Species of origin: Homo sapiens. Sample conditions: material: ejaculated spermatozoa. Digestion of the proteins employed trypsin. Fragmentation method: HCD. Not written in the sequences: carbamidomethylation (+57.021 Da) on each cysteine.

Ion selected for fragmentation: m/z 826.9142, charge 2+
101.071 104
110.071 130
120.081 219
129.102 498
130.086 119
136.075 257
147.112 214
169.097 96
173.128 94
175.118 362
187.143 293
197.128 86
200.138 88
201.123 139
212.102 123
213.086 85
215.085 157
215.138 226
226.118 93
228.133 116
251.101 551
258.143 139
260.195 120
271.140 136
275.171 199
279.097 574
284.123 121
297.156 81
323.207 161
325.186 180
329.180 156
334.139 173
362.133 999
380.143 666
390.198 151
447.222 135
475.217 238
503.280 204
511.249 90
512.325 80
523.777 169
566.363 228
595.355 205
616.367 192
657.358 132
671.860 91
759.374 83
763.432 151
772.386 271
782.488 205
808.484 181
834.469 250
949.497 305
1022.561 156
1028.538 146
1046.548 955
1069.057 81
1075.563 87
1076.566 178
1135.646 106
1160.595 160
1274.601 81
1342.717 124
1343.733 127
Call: DYTINPN(+0.98)AFLLDQK
P(correct): 0.99
Measured neutral mass: 1651.814 Da
Assigned peaks: b3-H2O+ (362.133), y9+ (1046.548), b3+ (380.143), b2+ (279.097), a2+ (251.101), y1-H2O+ (129.102), y8+ (949.497), int TI-CO (187.143), imm Y (136.075), y7+ (834.469), b4-H2O+ (475.217), int TI (215.138), imm F (120.081), y1+ (147.112), y4+ (503.280), y2+ (275.171), y5+ (616.367), int INP (325.186), int N(+0.98)AF (334.139), y9++ (523.777), y10+ (1160.595), int TIN (329.180), y3+ (390.198), y6+ (763.432), y9-H2O+ (1028.538), y2-NH3+ (258.143), int N(+0.98)AFL (447.222), int PN(+0.98)AFLL (657.358), int NP (212.102), int PN(+0.98)A (284.123), y1-NH3+ (130.086), int IN (228.133), imm Q (101.071), int IN-CO (200.138), int TI-H2O (197.128), int PN(+0.98) (213.086)